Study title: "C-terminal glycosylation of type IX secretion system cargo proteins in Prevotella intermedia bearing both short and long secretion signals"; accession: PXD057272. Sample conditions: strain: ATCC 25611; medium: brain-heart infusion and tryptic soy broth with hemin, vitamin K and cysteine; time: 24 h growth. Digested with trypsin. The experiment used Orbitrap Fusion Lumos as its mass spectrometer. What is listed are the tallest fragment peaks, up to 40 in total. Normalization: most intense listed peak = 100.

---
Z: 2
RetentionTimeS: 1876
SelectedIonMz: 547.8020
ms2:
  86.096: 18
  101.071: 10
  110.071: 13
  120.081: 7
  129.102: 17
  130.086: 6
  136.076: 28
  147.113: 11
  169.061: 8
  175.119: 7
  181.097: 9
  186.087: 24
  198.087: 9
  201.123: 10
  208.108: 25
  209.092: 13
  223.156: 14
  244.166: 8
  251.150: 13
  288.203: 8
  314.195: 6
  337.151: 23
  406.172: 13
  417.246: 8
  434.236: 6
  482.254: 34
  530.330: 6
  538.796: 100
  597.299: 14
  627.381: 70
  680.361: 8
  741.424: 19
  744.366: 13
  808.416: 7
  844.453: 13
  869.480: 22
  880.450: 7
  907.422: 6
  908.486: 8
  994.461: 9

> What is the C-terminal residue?
Leucine or isoleucine, written L/I.

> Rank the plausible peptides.
QPQNPIERL (secure)

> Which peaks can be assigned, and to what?
  288.203 y2+
  417.246 y3+
  530.330 y4+
  627.381 y5+
  314.195 y5++
  741.424 y6+
  869.480 y7+
  482.254 b8++
  208.108 b2-H2O+
  209.092 b2-NH3+
  337.151 b3-NH3+
  101.071 a1+
  538.796 precursor-H2O++
  86.096 immonium L/I

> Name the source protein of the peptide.
GLPGLI family protein (CUC04_09965, A0A2G9ID29), residues 282 to 290; it is shared, with other genes numbering 11.

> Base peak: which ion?
For m/z 538.796, the assignment is precursor-H2O++: the whole peptide after loss of water.

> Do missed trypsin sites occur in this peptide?
1 altogether: after R8.

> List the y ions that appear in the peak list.
y2, y3, y4, y5, y6 and y7.